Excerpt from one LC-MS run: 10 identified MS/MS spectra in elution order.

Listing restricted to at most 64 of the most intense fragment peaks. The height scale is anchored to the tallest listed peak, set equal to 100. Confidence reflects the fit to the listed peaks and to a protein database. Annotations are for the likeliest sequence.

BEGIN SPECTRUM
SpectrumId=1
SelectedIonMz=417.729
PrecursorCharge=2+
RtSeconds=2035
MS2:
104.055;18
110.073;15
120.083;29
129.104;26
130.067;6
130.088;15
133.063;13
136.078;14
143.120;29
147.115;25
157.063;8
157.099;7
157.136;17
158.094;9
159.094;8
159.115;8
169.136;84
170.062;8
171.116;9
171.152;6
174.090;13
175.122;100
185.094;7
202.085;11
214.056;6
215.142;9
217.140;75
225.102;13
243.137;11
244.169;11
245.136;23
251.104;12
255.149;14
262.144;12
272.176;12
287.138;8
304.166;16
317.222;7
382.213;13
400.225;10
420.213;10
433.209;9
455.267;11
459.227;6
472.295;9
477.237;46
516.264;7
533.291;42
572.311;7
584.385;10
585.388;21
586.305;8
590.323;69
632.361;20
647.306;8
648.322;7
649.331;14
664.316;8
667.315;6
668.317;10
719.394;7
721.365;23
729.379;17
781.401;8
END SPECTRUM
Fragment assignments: 147.115 is y1 +K; 262.144 is y2 +D; 420.213 is y4 +GT; 477.237 is y5 +G; 590.323 is y6 +I; 721.365 is y7 +M; 245.136 is b2 +LM; 129.104 is y1-H2O; 130.088 is y1-NH3; 459.227 is y5-H2O; 572.311 is y6-H2O; 217.140 is a2; 104.055 is M immonium
Peptide matches:
#1 LMIGGTDK: 99%

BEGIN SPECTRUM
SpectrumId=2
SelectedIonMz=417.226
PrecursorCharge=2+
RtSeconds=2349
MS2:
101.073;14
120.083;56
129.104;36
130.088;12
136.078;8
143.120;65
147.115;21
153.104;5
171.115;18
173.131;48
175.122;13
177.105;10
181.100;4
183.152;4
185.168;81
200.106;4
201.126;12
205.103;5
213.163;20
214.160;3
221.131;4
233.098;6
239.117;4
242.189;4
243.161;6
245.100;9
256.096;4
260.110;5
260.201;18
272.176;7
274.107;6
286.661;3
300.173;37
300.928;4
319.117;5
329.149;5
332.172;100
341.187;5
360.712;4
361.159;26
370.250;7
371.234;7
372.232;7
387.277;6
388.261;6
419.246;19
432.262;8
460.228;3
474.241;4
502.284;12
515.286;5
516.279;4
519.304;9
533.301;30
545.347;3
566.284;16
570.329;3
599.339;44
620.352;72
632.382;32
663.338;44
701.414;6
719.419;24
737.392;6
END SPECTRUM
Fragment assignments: 175.122 is y1 +R; 272.176 is y2 +P; 419.246 is y3 +F; 566.284 is y4 +M[Oxidation]; 663.338 is y5 +P; 332.172 is y5^2+; 171.115 is b2 +AV; 502.284 is y4-CH4SO; 599.339 is y5-CH4SO; 300.173 is y5-CH4SO^2+; 153.104 is b2-H2O; 143.120 is a2; 120.083 is F immonium
Peptide matches:
#1 AVPM[Oxidation]FPR: 99%

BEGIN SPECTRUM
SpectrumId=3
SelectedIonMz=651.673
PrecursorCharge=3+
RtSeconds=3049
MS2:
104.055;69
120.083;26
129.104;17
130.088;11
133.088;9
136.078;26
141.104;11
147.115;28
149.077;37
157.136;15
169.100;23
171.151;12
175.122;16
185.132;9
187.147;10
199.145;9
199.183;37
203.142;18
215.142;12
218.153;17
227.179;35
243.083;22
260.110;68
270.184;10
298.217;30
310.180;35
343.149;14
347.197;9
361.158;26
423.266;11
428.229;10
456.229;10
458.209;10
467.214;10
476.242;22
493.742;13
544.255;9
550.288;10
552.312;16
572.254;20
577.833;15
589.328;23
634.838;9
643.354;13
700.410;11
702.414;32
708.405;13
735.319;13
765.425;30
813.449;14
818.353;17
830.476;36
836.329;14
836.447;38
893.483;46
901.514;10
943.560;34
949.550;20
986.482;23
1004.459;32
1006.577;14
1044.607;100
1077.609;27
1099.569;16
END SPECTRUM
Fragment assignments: 147.115 is y1 +K; 310.180 is y2 +Y; 423.266 is y3 +L; 552.312 is y4 +E; 765.425 is y6 +NV; 949.550 is y8 +LA; 572.254 is b5; 735.319 is b6 +Y; 467.214 is b8^2+ +TP; 1004.459 is b9 +A; 129.104 is y1-H2O; 130.088 is y1-NH3; 818.353 is b7-H2O; 458.209 is b8-H2O^2+; 544.255 is a5; 136.078 is Y immonium
Peptide matches:
#1 GYDHVYTPALANVELYK: 99%
Likely interfering peptide: MQTLQLIEEAK, charge 2, m/z 652.36; its peaks: 218.153 is y2; 260.110 is b2; 347.197 is y3; 361.158 is b3; 476.242 is y4; 589.328 is y5; 702.414 is y6; 830.476 is y7; 943.560 is y8; 1044.607 is y9

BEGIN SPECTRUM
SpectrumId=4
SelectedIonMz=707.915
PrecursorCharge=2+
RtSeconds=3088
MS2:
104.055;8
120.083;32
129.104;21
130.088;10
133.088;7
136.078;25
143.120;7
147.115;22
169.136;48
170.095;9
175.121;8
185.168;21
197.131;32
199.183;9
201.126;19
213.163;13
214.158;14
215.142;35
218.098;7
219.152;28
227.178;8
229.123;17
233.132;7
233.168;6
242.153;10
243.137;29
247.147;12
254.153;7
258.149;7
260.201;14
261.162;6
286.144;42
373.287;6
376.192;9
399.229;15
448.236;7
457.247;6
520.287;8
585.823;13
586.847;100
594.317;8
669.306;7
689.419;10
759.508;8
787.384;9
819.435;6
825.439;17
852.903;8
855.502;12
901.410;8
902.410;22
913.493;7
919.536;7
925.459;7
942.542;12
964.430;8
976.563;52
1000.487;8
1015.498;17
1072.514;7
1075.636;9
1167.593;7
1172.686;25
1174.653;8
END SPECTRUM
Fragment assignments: 147.115 is y1 +K; 260.201 is y2 +L; 373.287 is y3 +I; 759.508 is y7; 919.536 is y8 +C[Carbamidomethyl]; 976.563 is y9 +G; 1075.636 is y10 +V; 1172.686 is y11 +P; 586.847 is y11^2+; 243.137 is b2 +IE; 129.104 is y1-H2O; 130.088 is y1-NH3; 215.142 is a2; 254.153 is int. PVG
Peptide matches:
#1 IEPVGC[Carbamidomethyl]TATIILK: 99%

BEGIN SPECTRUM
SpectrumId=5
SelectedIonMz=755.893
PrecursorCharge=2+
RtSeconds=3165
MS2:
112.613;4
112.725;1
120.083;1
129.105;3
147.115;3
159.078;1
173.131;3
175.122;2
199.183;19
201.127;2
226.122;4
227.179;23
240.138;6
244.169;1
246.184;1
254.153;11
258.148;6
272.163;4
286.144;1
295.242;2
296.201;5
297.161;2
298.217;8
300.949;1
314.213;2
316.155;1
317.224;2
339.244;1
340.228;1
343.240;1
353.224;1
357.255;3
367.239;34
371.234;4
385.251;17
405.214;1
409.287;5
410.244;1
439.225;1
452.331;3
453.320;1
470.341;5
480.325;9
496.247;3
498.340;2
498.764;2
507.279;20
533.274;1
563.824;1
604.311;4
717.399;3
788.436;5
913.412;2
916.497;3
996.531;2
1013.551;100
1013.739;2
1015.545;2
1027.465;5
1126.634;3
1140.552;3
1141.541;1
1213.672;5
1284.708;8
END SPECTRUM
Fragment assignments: 147.115 is y1 +K; 1027.465 is y9; 1140.552 is y10 +I; 258.148 is b3 +GSI; 371.234 is b4 +L; 129.105 is y1-H2O; 240.138 is b3-H2O; 353.224 is b4-H2O; 343.240 is a4; 120.083 is F immonium
Peptide matches:
#1 GSILINGTDFTNMK: 90%
Likely interfering peptide: LIASIPQALAQTER, charge 2, m/z 755.94; its peaks: 175.122 is y1; 227.179 is b2; 298.217 is b3; 385.251 is b4; 405.214 is y3; 533.274 is y4; 604.311 is y5; 717.399 is y6; 788.436 is y7; 916.497 is y8; 1013.551 is y9; 1126.634 is y10; 1213.672 is y11; 1284.708 is y12

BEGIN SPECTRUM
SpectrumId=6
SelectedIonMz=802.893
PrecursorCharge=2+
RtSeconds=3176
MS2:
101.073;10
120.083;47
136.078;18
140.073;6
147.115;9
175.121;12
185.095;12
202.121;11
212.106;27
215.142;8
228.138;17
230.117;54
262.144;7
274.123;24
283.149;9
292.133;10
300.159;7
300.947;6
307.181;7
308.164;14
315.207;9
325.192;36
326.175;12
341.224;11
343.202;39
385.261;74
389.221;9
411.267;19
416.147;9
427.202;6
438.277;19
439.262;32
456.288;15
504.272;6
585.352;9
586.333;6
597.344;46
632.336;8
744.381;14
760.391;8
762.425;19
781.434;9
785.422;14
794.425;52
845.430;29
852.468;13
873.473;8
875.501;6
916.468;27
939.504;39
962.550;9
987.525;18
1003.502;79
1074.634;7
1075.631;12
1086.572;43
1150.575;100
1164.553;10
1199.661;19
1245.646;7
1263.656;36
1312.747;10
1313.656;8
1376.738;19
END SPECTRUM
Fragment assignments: 147.115 is y1 +K; 262.144 is y2 +D; 504.272 is y4 +LE; 632.336 is y5 +Q; 760.391 is y6 +Q; 873.473 is y7 +L; 987.525 is y8 +N; 1313.656 is y10 +YY; 292.133 is b3 +GSF; 274.123 is b3-H2O; 101.073 is Q immonium; 120.083 is F immonium; 136.078 is Y immonium
Peptide matches:
#1 GSFYYNLQQLEDK: 99%
Likely interfering peptide: QTLLFSATM[Oxidation]PDPIR, charge 2, m/z 803.43; its peaks: 175.121 is y1; 230.117 is b2; 343.202 is b3; 385.261 is y3; 456.288 is b4; 597.344 is y5; 744.381 is y6; 845.430 is y7; 916.468 is y8; 1003.502 is y9; 1150.575 is y10; 1263.656 is y11; 1376.738 is y12

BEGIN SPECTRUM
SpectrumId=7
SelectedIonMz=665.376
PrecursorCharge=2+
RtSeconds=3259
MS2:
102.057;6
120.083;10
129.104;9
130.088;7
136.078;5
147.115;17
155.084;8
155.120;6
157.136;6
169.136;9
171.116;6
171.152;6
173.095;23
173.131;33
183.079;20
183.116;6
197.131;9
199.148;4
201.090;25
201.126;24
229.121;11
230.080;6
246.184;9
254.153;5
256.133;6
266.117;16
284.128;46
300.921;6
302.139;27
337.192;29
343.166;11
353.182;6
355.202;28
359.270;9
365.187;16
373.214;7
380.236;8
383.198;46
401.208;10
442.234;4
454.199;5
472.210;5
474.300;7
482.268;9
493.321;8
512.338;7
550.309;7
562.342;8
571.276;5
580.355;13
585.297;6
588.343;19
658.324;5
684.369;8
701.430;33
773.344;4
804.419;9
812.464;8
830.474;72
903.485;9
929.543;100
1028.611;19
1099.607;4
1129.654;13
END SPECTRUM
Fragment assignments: 147.115 is y1 +K; 246.184 is y2 +V; 359.270 is y3 +L; 474.300 is y4 +D; 588.343 is y5 +N; 701.430 is y6 +L; 830.474 is y7 +E; 929.543 is y8 +V; 1028.611 is y9 +V; 1129.654 is y10 +T; 201.090 is b2 +EA; 302.139 is b3 +T; 401.208 is b4 +V; 129.104 is y1-H2O; 130.088 is y1-NH3; 812.464 is y7-H2O; 183.079 is b2-H2O; 284.128 is b3-H2O; 383.198 is b4-H2O; 482.268 is b5-H2O; 102.057 is a1; 173.095 is a2; 373.214 is a4; 171.152 is int. VV-CO; 173.131 is int. TV-CO; 183.116 is int. TV-H2O; 199.148 is int. VV; 201.126 is int. TV; 229.121 is int. VE; 230.080 is int. ND; 343.166 is int. LND; 442.234 is int. NDLV; 472.210 is int. ELND
Peptide matches:
#1 EATVVELNDLVK: 99%

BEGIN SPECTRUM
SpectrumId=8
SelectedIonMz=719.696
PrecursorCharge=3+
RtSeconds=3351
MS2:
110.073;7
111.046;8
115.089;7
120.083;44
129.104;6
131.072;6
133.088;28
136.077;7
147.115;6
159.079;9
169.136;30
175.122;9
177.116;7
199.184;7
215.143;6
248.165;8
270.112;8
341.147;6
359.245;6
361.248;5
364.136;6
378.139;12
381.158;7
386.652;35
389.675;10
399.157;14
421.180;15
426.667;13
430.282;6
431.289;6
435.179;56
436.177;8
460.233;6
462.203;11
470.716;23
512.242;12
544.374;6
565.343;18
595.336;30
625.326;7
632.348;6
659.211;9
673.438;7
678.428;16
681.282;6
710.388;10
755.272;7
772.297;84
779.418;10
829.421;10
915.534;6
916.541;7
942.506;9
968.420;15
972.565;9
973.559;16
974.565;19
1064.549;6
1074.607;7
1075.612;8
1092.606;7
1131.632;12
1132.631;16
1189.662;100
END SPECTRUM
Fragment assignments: 147.115 is y1 +K; 248.165 is y2 +T; 361.248 is y3 +I; 565.343 is y5 +GF; 678.428 is y6 +I; 1092.606 is y10; 1189.662 is y11 +P; 595.336 is y11^2+; 772.297 is b6; 386.652 is b6^2+; 435.179 is b7^2+ +P; 968.420 is b8 +V; 129.104 is y1-H2O; 1074.607 is y10-H2O; 755.272 is b6-NH3; 378.139 is b6-NH3^2+; 426.667 is b7-NH3^2+; 215.143 is int. IT; 270.112 is int. PGD; 399.157 is int. PGDE; 512.242 is int. PGDEI; 625.326 is int. PGDEII; 110.073 is H immonium; 120.083 is F immonium; 1075.612 is y10-H2O isotope
Peptide matches:
#1 LSHC[Carbamidomethyl]C[Carbamidomethyl]NPVPGDEIIGFITK: 99%

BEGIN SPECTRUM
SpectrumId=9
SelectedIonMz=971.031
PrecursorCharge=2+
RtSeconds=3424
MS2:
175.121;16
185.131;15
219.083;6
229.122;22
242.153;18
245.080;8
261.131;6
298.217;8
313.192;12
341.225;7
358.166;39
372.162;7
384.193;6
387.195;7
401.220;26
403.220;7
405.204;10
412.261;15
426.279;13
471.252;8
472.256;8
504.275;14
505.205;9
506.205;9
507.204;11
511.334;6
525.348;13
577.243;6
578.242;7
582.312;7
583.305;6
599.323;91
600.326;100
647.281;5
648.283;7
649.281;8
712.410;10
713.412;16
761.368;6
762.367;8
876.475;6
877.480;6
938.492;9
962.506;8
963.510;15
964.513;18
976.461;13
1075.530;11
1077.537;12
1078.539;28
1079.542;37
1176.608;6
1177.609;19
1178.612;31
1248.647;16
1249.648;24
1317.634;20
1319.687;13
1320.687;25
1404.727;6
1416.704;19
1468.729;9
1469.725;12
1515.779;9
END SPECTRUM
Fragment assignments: 405.204 is y3 +EEK; 504.275 is y4 +V; 976.461 is y8; 1075.530 is y9 +V; 1317.634 is y11 +NQ; 1416.704 is y12 +V; 1515.779 is y13 +V; 185.131 is b2 +IA; 298.217 is b3 +L; 426.279 is b4 +Q; 525.348 is b5 +V; 387.195 is y3-H2O; 962.506 is prec-NH3^2+
Peptide matches:
#1 IALQVVNQVEDEVVEEK: 99%

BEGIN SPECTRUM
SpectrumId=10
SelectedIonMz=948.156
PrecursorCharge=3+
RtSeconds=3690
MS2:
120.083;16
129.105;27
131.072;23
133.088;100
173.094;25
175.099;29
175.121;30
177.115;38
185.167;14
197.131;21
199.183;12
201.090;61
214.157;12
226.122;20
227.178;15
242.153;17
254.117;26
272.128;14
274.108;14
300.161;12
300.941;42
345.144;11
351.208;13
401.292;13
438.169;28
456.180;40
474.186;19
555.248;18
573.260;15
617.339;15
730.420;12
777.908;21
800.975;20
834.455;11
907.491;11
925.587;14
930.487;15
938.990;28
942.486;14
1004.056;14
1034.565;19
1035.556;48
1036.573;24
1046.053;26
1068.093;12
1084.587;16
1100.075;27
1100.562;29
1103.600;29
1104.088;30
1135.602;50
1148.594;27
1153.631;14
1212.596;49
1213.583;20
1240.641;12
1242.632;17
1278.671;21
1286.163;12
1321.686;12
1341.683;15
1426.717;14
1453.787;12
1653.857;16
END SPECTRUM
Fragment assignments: 175.121 is y1 +R; 401.292 is y3 +II; 1212.596 is y10; 1453.787 is y12 +IK; 1035.556 is y18^2+; 1100.075 is y19^2+ +E; 1135.602 is y20^2+ +A; 1242.632 is y22^2+ +DV; 1286.163 is y23^2+ +S; 1321.686 is y24^2+ +A; 201.090 is b2 +EA; 272.128 is b3 +A; 474.186 is b5 +SD; 573.260 is b6 +V; 1148.594 is y10-CH4SO; 1103.600 is y20-CH4SO^2+; 254.117 is b3-H2O; 456.180 is b5-H2O; 555.248 is b6-H2O; 173.094 is a2; 942.486 is prec-NH3^3+; 274.108 is int. ASD; 300.161 is int. VAE; 345.144 is int. AASD; 120.083 is F immonium
Peptide matches:
#1 EAASDVAEGADFLIIKPAM[Oxidation]AYM[Oxidation]DIIR: 90%

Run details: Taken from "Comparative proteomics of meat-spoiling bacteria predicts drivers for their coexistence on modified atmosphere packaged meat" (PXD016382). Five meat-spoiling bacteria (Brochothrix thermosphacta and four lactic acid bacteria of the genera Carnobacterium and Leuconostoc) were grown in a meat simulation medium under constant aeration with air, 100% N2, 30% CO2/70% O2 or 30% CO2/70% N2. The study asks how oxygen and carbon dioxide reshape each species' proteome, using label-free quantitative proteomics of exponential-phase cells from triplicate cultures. Sample conditions: material: bacterial cells; medium: meat simulation medium; time: exponential growth phase. The digest was prepared with trypsin. Acquisition details: instrument Q Exactive HF-X, fragmentation HCD.